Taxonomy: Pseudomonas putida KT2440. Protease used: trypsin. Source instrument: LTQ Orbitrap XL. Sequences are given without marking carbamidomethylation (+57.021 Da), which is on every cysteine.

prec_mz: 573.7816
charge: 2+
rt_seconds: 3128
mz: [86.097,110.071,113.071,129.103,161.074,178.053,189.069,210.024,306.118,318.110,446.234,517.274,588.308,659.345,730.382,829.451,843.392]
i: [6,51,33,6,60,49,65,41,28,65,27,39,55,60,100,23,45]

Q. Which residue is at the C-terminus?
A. Lysine (K).

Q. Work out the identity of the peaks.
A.
ion	m/z
y1-H2O	129.103
a2	161.074
b2	189.069
b3	318.110
y6	446.234
y7	517.274
y8	588.308
y9	659.345
y10	730.382
y11	829.451

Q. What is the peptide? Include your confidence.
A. GMEVAAAAGGGGAK (confidence 99%)

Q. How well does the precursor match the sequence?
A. The theoretical m/z is 573.7822, which gives an error of -1.1 ppm.